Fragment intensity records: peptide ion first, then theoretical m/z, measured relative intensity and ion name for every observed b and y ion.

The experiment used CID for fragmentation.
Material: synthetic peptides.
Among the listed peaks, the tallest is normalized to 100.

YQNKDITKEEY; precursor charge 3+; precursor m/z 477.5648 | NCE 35
ion 182.081: 39 <y1>
ion 267.637: 1 <b4^2+>
ion 292.129: 27 <b2>
ion 311.124: 3 <y2>
ion 325.151: 21 <b5^2+>
ion 335.158: 7 <y5^2+>
ion 381.693: 20 <b6^2+>
ion 391.700: 11 <y6^2+>
ion 406.172: 3 <b3>
ion 432.217: 8 <b7^2+>
ion 440.166: 6 <y3>
ion 449.214: 6 <y7^2+>
ion 496.264: 2 <b8^2+>
ion 513.261: 4 <y8^2+>
ion 534.267: 5 <b4>
ion 568.261: 20 <y4>
ion 570.283: 78 <y9^2+>
ion 625.307: 100 <b10^2+>
ion 634.312: 20 <y10^2+>
ion 649.294: 29 <b5>
ion 669.309: 77 <y5>
ion 762.378: 10 <b6>
ion 782.393: 11 <y6>
ion 863.426: 3 <b7>
ion 897.420: 3 <y7>
ion 991.521: 1 <b8>

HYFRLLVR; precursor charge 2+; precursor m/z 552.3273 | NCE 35
ion 175.119: 40 <y1>
ion 274.187: 8 <y2>
ion 301.130: 42 <b2>
ion 328.732: 3 <y5^2+>
ion 359.195: 4 <b5^2+>
ion 387.271: 7 <y3>
ion 402.266: 13 <y6^2+>
ion 415.737: 11 <b6^2+>
ion 448.198: 3 <b3>
ion 465.271: 22 <b7^2+>
ion 483.798: 23 <y7^2+>
ion 500.355: 18 <y4>
ion 604.299: 10 <b4>
ion 656.457: 5 <y5>
ion 717.383: 3 <b5>
ion 803.525: 15 <y6>
ion 830.467: 21 <b6>
ion 929.536: 100 <b7>
ion 966.588: 6 <y7>

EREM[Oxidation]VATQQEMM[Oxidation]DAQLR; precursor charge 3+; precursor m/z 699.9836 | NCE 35
ion 208.100: 1 <b3^2+>
ion 244.153: 2 <y4^2+>
ion 281.618: 1 <b4^2+>
ion 286.151: 3 <b2>
ion 288.203: 37 <y2>
ion 331.152: 3 <b5^2+>
ion 366.671: 8 <b6^2+>
ion 375.184: 8 <y6^2+>
ion 415.194: 6 <b3>
ion 416.262: 46 <y3>
ion 417.195: 15 <b7^2+>
ion 440.704: 23 <y7^2+>
ion 481.224: 17 <b8^2+>
ion 487.299: 38 <y4>
ion 505.226: 18 <y8^2+>
ion 545.253: 40 <b9^2+>
ion 562.229: 18 <b4>
ion 569.255: 50 <y9^2+>
ion 602.326: 68 <y5>
ion 609.775: 87 <b10^2+>
ion 633.284: 42 <y10^2+>
ion 661.297: 40 <b5>
ion 675.295: 59 <b11^2+>
ion 683.808: 88 <y11^2+>
ion 719.327: 20 <y12^2+>
ion 732.334: 49 <b6>
ion 748.813: 23 <b12^2+>
ion 749.361: 100 <y6>
ion 768.861: 9 <y13^2+>
ion 806.326: 28 <b13^2+>
ion 833.382: 53 <b7>
ion 841.845: 26 <b14^2+>
ion 842.379: 30 <y14^2+>
ion 880.402: 91 <y7>
ion 905.874: 68 <b15^2+>
ion 906.900: 34 <y15^2+>
ion 961.441: 42 <b8>
ion 962.416: 69 <b16^2+>
ion 984.950: 4 <y16^2+>
ion 1009.444: 61 <y8>
ion 1089.499: 11 <b9>
ion 1137.503: 28 <y9>
ion 1218.542: 10 <b10>
ion 1265.561: 5 <y10>
ion 1349.582: 2 <b11>
ion 1366.609: 3 <y11>
ion 1437.646: 1 <y12>

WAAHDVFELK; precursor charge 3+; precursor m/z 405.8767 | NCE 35
ion 147.113: 5 <y1>
ion 233.614: 5 <b4^2+>
ion 258.124: 6 <b2>
ion 260.197: 76 <y2>
ion 268.658: 8 <y4^2+>
ion 291.127: 7 <b5^2+>
ion 318.192: 48 <y5^2+>
ion 329.161: 1 <b3>
ion 340.661: 11 <b6^2+>
ion 375.705: 3 <y6^2+>
ion 389.239: 13 <y3>
ion 414.195: 3 <b7^2+>
ion 444.235: 11 <y7^2+>
ion 466.220: 5 <b4>
ion 478.717: 24 <b8^2+>
ion 479.753: 68 <y8^2+>
ion 515.272: 100 <y9^2+>
ion 535.259: 5 <b9^2+>
ion 536.308: 51 <y4>
ion 581.247: 4 <b5>
ion 635.376: 10 <y5>
ion 680.315: 1 <b6>
ion 750.403: 11 <y6>
ion 827.383: 2 <b7>
ion 887.462: 1 <y7>
ion 956.426: 1 <b8>
ion 958.499: 1 <y8>

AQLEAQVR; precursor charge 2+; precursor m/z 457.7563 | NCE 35
ion 175.119: 3 <y1>
ion 200.103: 38 <b2>
ion 274.187: 4 <y2>
ion 301.666: 1 <y5^2+>
ion 313.187: 17 <b3>
ion 358.208: 3 <y6^2+>
ion 402.246: 5 <y3>
ion 422.238: 3 <y7^2+>
ion 442.230: 9 <b4>
ion 473.283: 16 <y4>
ion 513.267: 3 <b5>
ion 602.326: 41 <y5>
ion 641.325: 3 <b6>
ion 715.410: 100 <y6>
ion 740.394: 4 <b7>

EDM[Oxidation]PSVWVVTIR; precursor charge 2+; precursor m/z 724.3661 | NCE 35
ion 245.077: 1 <b2>
ion 288.203: 5 <y2>
ion 389.251: 42 <y3>
ion 392.112: 10 <b3>
ion 480.287: 1 <y8^2+>
ion 488.319: 38 <y4>
ion 489.165: 7 <b4>
ion 528.814: 17 <y9^2+>
ion 576.197: 1 <b5>
ion 587.388: 32 <y5>
ion 602.331: 21 <y10^2+>
ion 659.845: 1 <y11^2+>
ion 675.265: 9 <b6>
ion 773.467: 100 <y6>
ion 861.345: 4 <b7>
ion 872.535: 11 <y7>
ion 959.567: 4 <y8>
ion 960.413: 8 <b8>
ion 1056.620: 61 <y9>
ion 1059.482: 11 <b9>
ion 1160.529: 2 <b10>
ion 1203.655: 1 <y10>
ion 1273.613: 2 <b11>
ion 1318.682: 1 <y11>

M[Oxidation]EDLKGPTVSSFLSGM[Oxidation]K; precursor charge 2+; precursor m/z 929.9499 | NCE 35
ion 277.085: 5 <b2>
ion 294.148: 2 <y2>
ion 351.170: 3 <y3>
ion 392.112: 32 <b3>
ion 438.202: 9 <y4>
ion 486.247: 3 <y9^2+>
ion 494.244: 1 <b9^2+>
ion 505.196: 26 <b4>
ion 551.286: 6 <y5>
ion 581.276: 2 <b11^2+>
ion 585.297: 4 <y11^2+>
ion 633.291: 15 <b5>
ion 677.855: 8 <y13^2+>
ion 690.313: 13 <b6>
ion 698.354: 8 <y6>
ion 711.353: 5 <b13^2+>
ion 734.397: 62 <y14^2+>
ion 783.379: 9 <b15^2+>
ion 785.386: 13 <y7>
ion 787.365: 4 <b7>
ion 791.911: 19 <y15^2+>
ion 856.897: 13 <b16^2+>
ion 872.418: 35 <y8>
ion 971.487: 5 <y9>
ion 987.482: 14 <b9>
ion 1072.534: 3 <y10>
ion 1074.514: 5 <b10>
ion 1161.546: 4 <b11>
ion 1169.587: 33 <y11>
ion 1226.609: 100 <y12>
ion 1308.614: 5 <b12>
ion 1354.703: 18 <y13>
ion 1421.698: 8 <b13>
ion 1467.788: 6 <y14>
ion 1508.730: 6 <b14>
ion 1565.752: 2 <b15>
ion 1582.815: 1 <y15>
ion 1712.787: 4 <b16>

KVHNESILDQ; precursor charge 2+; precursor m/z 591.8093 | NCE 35
ion 228.171: 3 <b2>
ion 262.103: 41 <y2>
ion 304.661: 1 <b5^2+>
ion 348.177: 2 <b6^2+>
ion 365.230: 16 <b3>
ion 375.187: 21 <y3>
ion 404.719: 8 <b7^2+>
ion 461.261: 17 <b8^2+>
ion 478.228: 1 <y8^2+>
ion 479.272: 5 <b4>
ion 488.271: 5 <y4>
ion 518.775: 100 <b9^2+>
ion 527.762: 9 <y9^2+>
ion 575.304: 10 <y5>
ion 608.315: 12 <b5>
ion 695.347: 8 <b6>
ion 704.346: 4 <y6>
ion 808.431: 50 <b7>
ion 818.389: 12 <y7>
ion 921.515: 77 <b8>
ion 955.448: 10 <y8>
ion 1036.542: 68 <b9>
ion 1054.516: 2 <y9>

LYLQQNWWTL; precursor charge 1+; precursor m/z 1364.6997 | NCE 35
ion 419.229: 2 <y3>
ion 518.297: 1 <b4>
ion 605.308: 1 <y4>
ion 646.356: 15 <b5>
ion 760.399: 21 <b6>
ion 847.410: 18 <y6>
ion 946.478: 77 <b7>
ion 975.468: 16 <y7>
ion 1088.552: 25 <y8>
ion 1132.557: 100 <b8>
ion 1233.605: 73 <b9>

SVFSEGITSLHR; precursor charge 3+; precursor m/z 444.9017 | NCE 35
ion 175.119: 4 <y1>
ion 187.108: 100 <b2>
ion 213.135: 1 <y3^2+>
ion 256.651: 1 <y4^2+>
ion 307.174: 4 <y5^2+>
ion 312.178: 3 <y2>
ion 334.176: 10 <b3>
ion 363.716: 2 <y6^2+>
ion 392.227: 8 <y7^2+>
ion 421.208: 2 <b4>
ion 425.262: 3 <y3>
ion 456.749: 9 <y8^2+>
ion 500.265: 71 <y9^2+>
ion 512.294: 3 <y4>
ion 550.251: 2 <b5>
ion 573.799: 16 <y10^2+>
ion 579.793: 1 <b11^2+>
ion 607.272: 2 <b6>
ion 613.342: 6 <y5>
ion 623.333: 5 <y11^2+>
ion 720.356: 3 <b7>
ion 726.426: 1 <y6>
ion 783.447: 2 <y7>
ion 821.404: 1 <b8>
ion 908.436: 1 <b9>
ion 912.490: 1 <y8>

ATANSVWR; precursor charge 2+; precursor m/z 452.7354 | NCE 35
ion 173.092: 27 <b2>
ion 175.119: 11 <y1>
ion 244.129: 2 <b3>
ion 331.174: 1 <y5^2+>
ion 358.172: 28 <b4>
ion 361.198: 42 <y2>
ion 366.693: 18 <y6^2+>
ion 417.217: 17 <y7^2+>
ion 445.204: 16 <b5>
ion 460.267: 21 <y3>
ion 544.273: 10 <b6>
ion 547.299: 28 <y4>
ion 661.342: 44 <y5>
ion 730.352: 6 <b7>
ion 732.379: 100 <y6>
ion 833.426: 2 <y7>

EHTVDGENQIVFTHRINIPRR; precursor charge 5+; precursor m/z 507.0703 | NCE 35
ion 166.114: 1 <y2^2+>
ion 175.119: 14 <y1>
ion 181.124: 1 <y4^3+>
ion 214.640: 3 <y3^2+>
ion 219.138: 3 <y5^3+>
ion 234.116: 1 <b4^2+>
ion 267.109: 20 <b2>
ion 271.182: 1 <y4^2+>
ion 308.867: 1 <y7^3+>
ion 320.140: 2 <b6^2+>
ion 328.204: 3 <y5^2+>
ion 331.220: 2 <y2>
ion 354.553: 9 <y8^3+>
ion 368.156: 8 <b3>
ion 384.662: 36 <b7^2+>
ion 384.746: 36 <y6^2+>
ion 388.235: 1 <y9^3+>
ion 428.273: 33 <y3>
ion 462.796: 8 <y7^2+>
ion 467.225: 26 <b4>
ion 505.712: 1 <b9^2+>
ion 507.976: 20 <y12^3+>
ion 531.326: 85 <y8^2+>
ion 536.586: 22 <b14^3+>
ion 562.254: 81 <b10^2+>
ion 581.849: 82 <y9^2+>
ion 582.252: 82 <b5>
ion 611.789: 16 <b11^2+>
ion 626.315: 44 <b16^3+>
ion 631.690: 3 <y15^3+>
ion 639.273: 59 <b6>
ion 655.384: 100 <y10^2+>
ion 655.400: 100 <y5>
ion 664.329: 2 <b17^3+>
ion 685.323: 5 <b12^2+>
ion 689.040: 48 <y17^3+>
ion 702.024: 1 <b18^3+>
ion 704.918: 38 <y11^2+>
ion 722.063: 6 <y18^3+>
ion 734.375: 5 <b19^3+>
ion 755.745: 1 <y19^3+>
ion 761.460: 3 <y12^2+>
ion 768.316: 95 <b7>
ion 768.484: 95 <y6>
ion 786.409: 1 <b20^3+>
ion 801.432: 1 <y20^3+>
ion 804.376: 1 <b14^2+>
ion 825.489: 1 <y13^2+>
ion 882.359: 22 <b8>
ion 882.427: 22 <b15^2+>
ion 882.511: 22 <y14^2+>
ion 938.969: 1 <b16^2+>
ion 975.543: 12 <y16^2+>
ion 1010.417: 37 <b9>
ion 1123.501: 1 <b10>

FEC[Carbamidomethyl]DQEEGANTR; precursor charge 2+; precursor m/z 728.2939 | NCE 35
ion 276.167: 16 <y2>
ion 277.118: 16 <b2>
ion 324.159: 1 <y6^2+>
ion 390.210: 37 <y3>
ion 437.149: 20 <b3>
ion 452.710: 1 <y8^2+>
ion 461.247: 18 <y4>
ion 510.223: 1 <y9^2+>
ion 518.268: 83 <y5>
ion 552.176: 21 <b4>
ion 590.238: 100 <y10^2+>
ion 647.311: 78 <y6>
ion 654.760: 8 <y11^2+>
ion 680.234: 22 <b5>
ion 776.353: 55 <y7>
ion 809.277: 20 <b6>
ion 904.412: 38 <y8>
ion 938.320: 27 <b7>
ion 995.341: 6 <b8>
ion 1019.439: 45 <y9>
ion 1066.378: 25 <b9>
ion 1179.469: 46 <y10>
ion 1180.421: 22 <b10>
ion 1281.469: 6 <b11>
ion 1308.512: 1 <y11>

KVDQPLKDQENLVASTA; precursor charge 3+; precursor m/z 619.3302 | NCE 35
ion 191.103: 5 <y2>
ion 228.171: 1 <b2>
ion 278.135: 5 <y3>
ion 284.658: 1 <b5^2+>
ion 341.200: 1 <b6^2+>
ion 343.198: 1 <b3>
ion 349.172: 4 <y4>
ion 405.248: 1 <b7^2+>
ion 448.240: 2 <y5>
ion 462.761: 2 <b8^2+>
ion 471.256: 4 <b4>
ion 526.790: 17 <b9^2+>
ion 561.324: 1 <y6>
ion 568.309: 5 <b5>
ion 591.312: 6 <b10^2+>
ion 644.841: 1 <y12^2+>
ion 648.333: 2 <b11^2+>
ion 675.367: 1 <y7>
ion 681.393: 1 <b6>
ion 693.367: 1 <y13^2+>
ion 704.875: 13 <b12^2+>
ion 754.409: 86 <b13^2+>
ion 757.396: 2 <y14^2+>
ion 789.928: 86 <b14^2+>
ion 804.410: 1 <y8>
ion 809.488: 1 <b7>
ion 833.444: 100 <b15^2+>
ion 864.444: 2 <y16^2+>
ion 883.968: 46 <b16^2+>
ion 924.515: 1 <b8>
ion 932.468: 1 <y9>
ion 1047.495: 1 <y10>
ion 1052.573: 1 <b9>
ion 1175.590: 1 <y11>